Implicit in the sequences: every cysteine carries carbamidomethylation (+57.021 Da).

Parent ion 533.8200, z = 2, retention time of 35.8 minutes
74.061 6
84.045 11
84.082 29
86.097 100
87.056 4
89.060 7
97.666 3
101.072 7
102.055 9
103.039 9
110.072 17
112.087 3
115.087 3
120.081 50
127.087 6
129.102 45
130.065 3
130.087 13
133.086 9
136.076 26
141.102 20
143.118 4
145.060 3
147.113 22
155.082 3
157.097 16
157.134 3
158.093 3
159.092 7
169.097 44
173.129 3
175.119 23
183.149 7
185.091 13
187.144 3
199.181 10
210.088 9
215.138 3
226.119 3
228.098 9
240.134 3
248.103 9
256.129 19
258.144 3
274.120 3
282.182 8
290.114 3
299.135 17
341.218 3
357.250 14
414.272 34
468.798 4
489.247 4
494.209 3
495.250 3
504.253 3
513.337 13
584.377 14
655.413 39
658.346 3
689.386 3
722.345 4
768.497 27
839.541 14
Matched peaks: 84.08 -> Imm-K-17; 86.10 -> Imm-L/I; 127.09 -> int GP-28; 129.10 -> y_1-18; 130.09 -> y_1-17; 141.10 -> int PA-28; 147.11 -> y_1; 155.08 -> int GP; 157.10 -> int VG; 169.10 -> int PA; 210.09 -> b_2-18; 228.10 -> b_2; 282.18 -> int PAI; 299.14 -> b_3; 357.25 -> y_3; 414.27 -> y_4; 468.80 -> y_10^2; 513.34 -> y_5; 584.38 -> y_6; 655.41 -> y_7; 768.50 -> y_8; 839.54 -> y_9
Proposed peptide: (+43.01)-SPAIAAVGPIK (confidence 0.90)
Modified residues: carbamylation on the N-terminus
Calculated mass: 1065.6182 Da
Mass error: +6.7 ppm
Bond coverage: 9 of 10
Precursor neutral mass: 1065.625 Da
Order not fixed by the main ion series: P9-I10

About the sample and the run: Sample from Homo sapiens. Sample conditions: material: lung tissue; clinical group: lung squamous cell carcinoma tumor; method: label-free LC-MS/MS, Q Exactive, basic reversed-phase fractionation; fraction: bRPLC fraction 03. enzyme=trypsin. Peptide fragmentation: HCD.